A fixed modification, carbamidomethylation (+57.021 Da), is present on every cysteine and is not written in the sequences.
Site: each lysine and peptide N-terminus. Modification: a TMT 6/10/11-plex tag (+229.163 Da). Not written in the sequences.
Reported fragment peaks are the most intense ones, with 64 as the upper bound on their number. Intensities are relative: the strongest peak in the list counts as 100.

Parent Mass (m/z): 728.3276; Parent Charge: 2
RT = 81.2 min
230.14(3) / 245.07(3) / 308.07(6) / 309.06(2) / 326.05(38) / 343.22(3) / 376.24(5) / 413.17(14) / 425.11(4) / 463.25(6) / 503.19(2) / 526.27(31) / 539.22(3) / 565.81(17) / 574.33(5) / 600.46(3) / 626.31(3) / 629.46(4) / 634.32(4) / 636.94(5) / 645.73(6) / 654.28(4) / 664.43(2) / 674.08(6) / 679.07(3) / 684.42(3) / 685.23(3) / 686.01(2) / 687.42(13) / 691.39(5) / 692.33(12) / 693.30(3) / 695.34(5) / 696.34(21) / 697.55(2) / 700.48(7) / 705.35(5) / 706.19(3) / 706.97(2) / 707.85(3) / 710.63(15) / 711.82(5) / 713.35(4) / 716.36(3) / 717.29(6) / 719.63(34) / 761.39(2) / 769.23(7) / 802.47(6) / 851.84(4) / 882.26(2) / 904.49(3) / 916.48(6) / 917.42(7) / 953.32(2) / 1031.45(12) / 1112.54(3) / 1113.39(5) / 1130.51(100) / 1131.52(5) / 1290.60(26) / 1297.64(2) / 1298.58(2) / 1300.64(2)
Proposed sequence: ICALDDNVCM(ox)
Posterior probability: 99%
Runners-up: none
Modified residues: oxidation on M10
Mass error: -0.0 ppm
Share of listed intensity explained: 54%
Bonds covered: 9 of 9
Observed mass: 1454.641 Da
Termini: one end was not made by the enzyme
Order taken from the database: none
Peak identities:
m/z 1130.51: b8
m/z 326.05: y2
m/z 719.63: prec-H2O^2+
m/z 1290.60: b9
m/z 687.42: b4
m/z 1031.45: b7
m/z 769.23: y6
m/z 917.42: b6
m/z 308.07: y2-H2O
m/z 802.47: b5
m/z 1131.52: b8 iso1
m/z 1113.39: y9
m/z 574.33: b3
m/z 425.11: y3
m/z 654.28: y5
m/z 1112.54: b8-H2O
m/z 539.22: y4
m/z 343.22: b1
m/z 953.32: y8
m/z 503.19: b2
m/z 882.26: y7

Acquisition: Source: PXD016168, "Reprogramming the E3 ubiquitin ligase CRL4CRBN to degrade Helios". The sample was sourced from Homo sapiens. Experimental condition: run type: fraction series; strain: Jurkat; material: cells; health: T-cell acute lymphoblastic leukemia cell line; time: 4 hours; tmt channels: vehicle (DMSO) x3, ALV1 1 µM, ALV2 1 µM; fraction: 5. The protein sample was treated with trypsin for digestion. Instrument: Orbitrap Fusion Lumos (fragmentation by CID). The fragment scans are low resolution (about ±0.5 m/z).